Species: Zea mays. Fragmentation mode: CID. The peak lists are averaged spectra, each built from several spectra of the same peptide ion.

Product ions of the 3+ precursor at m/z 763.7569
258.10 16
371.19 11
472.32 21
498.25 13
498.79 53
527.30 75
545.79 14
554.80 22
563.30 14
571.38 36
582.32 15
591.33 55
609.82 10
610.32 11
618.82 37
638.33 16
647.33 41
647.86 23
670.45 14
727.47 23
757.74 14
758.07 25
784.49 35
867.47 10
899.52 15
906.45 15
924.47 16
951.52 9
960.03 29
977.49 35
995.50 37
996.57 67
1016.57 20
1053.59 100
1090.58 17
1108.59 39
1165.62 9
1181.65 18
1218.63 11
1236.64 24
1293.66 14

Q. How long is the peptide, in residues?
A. Its length is 23 residues.

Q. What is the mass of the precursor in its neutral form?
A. By the relation M = (m/z − 1.00728) × 3, M is 2288.249 Da.

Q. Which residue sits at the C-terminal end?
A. Arginine (R)

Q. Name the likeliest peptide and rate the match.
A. EQIGGKPDVALQGPDGGVVAILR
Estimated confidence: very high, 99%

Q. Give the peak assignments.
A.
472.32: y_4
571.38: y_5
670.45: y_6
727.47: y_7
784.49: y_8
899.52: y_9
996.57: y_10
498.79: y_10^2
1053.59: y_11
527.30: y_11^2
1181.65: y_12
591.33: y_12^2
647.86: y_13^2
960.03: y_20^2
1016.57: y_21^2
258.10: b_2
371.19: b_3
924.47: b_9
995.50: b_10
498.25: b_10^2
1108.59: b_11
554.80: b_11^2
1236.64: b_12
618.82: b_12^2
1293.66: b_13
647.33: b_13^2
582.32: y_12-H2O^2
951.52: y_20-NH3^2
906.45: b_9-H2O
977.49: b_10-H2O
1090.58: b_11-H2O
545.79: b_11-H2O^2
1218.63: b_12-H2O
609.82: b_12-H2O^2
610.32: b_12-NH3^2
638.33: b_13-H2O^2
757.74: p-H2O^3
758.07: p-NH3^3